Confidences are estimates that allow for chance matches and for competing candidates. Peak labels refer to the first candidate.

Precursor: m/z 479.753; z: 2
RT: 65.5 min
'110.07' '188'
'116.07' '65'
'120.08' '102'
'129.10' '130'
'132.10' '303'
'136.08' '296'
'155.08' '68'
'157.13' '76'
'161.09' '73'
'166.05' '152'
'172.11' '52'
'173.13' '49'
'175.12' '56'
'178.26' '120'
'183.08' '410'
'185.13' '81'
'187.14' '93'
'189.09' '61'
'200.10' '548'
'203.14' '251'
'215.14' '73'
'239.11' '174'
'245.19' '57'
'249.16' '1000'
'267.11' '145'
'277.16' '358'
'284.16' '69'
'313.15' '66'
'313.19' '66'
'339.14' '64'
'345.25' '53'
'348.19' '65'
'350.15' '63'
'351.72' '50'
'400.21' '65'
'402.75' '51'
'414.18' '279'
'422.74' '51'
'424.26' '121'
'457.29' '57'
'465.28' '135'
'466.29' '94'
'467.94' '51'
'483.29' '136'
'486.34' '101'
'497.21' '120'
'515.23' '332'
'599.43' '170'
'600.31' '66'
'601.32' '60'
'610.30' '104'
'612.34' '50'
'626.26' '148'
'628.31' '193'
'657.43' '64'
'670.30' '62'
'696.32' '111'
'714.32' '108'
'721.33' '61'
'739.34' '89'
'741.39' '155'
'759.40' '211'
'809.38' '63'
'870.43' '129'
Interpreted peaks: {"110.07": "imm(H)", "120.08": "imm(F)", "132.10": "y1", "172.11": "a2", "183.08": "b2-NH3", "200.10": "b2", "245.19": "y2", "414.18": "int FEH", "465.28": "y4-H2O", "483.29": "y4", "515.23": "int FEHT", "612.34": "y5", "696.32": "b6-H2O", "714.32": "b6", "741.39": "y6-H2O", "759.40": "y6", "870.43": "y7-NH3"}
Top candidate: AQFEHTIL (65%); else AQFEHTLL (35%)
These differ only by I and L, which have the same mass.
Precursor neutral mass: 957.491 Da

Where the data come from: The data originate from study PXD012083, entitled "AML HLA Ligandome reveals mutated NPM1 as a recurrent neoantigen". Sample organism: Homo sapiens. Recorded for this sample: clinical group: acute myeloid leukemia; extract: HLA-bound peptides (immunoprecipitation). The peptides were not produced by a protease digestion step. Fragmentation type: HCD.